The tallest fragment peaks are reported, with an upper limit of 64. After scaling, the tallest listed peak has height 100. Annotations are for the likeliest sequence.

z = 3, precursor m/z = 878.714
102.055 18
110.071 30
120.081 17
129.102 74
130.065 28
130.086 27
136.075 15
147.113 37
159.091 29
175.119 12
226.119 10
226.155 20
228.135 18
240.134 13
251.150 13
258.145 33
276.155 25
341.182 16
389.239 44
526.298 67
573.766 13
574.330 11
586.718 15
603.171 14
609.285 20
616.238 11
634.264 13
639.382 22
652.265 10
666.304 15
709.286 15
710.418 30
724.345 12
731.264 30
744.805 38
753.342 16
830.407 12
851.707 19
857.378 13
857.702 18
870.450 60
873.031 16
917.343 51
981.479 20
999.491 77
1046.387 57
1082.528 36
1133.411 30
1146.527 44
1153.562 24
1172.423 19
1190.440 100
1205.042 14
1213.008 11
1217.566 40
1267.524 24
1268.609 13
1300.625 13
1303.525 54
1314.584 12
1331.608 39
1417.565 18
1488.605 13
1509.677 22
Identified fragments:
m/z 102.06: imm(E)
m/z 110.07: imm(H)
m/z 129.10: y1-H2O
m/z 130.09: y1-NH3
m/z 147.11: y1
m/z 159.09: imm(W)
m/z 226.16: b2
m/z 228.14: int. LN
m/z 251.15: int. LH
m/z 258.15: y2-H2O
m/z 276.16: y2
m/z 341.18: b3
m/z 389.24: y3
m/z 526.30: y4
m/z 573.77: y9(2+)
m/z 586.72: b10-H2O(2+)
m/z 603.17: int. PDC[+57.0215]DD
m/z 609.29: y10(2+)
m/z 616.24: b5
m/z 639.38: y5
m/z 652.27: b11(2+)
m/z 666.30: y11(2+)
m/z 709.29: b12(2+)
m/z 710.42: y6
m/z 731.26: b6
m/z 744.81: b13(2+)
m/z 857.38: p-CH4SO(3+)
m/z 870.45: y7
m/z 873.03: p-NH3(3+)
m/z 917.34: b7
m/z 981.48: y8-H2O
m/z 999.49: y8
m/z 1046.39: b8
m/z 1082.53: y9-CH4SO
m/z 1133.41: b9
m/z 1146.53: y9
m/z 1153.56: y10-CH4SO
m/z 1172.42: b10-H2O
m/z 1190.44: b10
m/z 1217.57: y10
m/z 1303.53: b11
m/z 1314.58: y11-NH3
m/z 1331.61: y11
m/z 1417.57: b12
m/z 1488.61: b13
Match: KPDC[+57.0215]DDWESGLNAM[+15.9949]EC[+57.0215]ALHLEK (high)
Molecular formula: C109H168N30O40S3 | Bonds covered: 19 of 21 | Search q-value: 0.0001 | Protein match: Ferritin heavy chain (FTH1, P02794) | Residues: 88-109 | Observed mass: 2633.120 Da | Order not fixed by the main ion series: K1-P2, C4-D5

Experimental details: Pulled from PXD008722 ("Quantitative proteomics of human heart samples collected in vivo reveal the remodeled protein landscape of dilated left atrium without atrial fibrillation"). This one is from Homo sapiens. Recorded for this sample: material: right atrium biopsy; clinical group: mitral valve regurgitation; fraction: 10. Digested with trypsin. MS instrument: Q Exactive | fragmentation: HCD.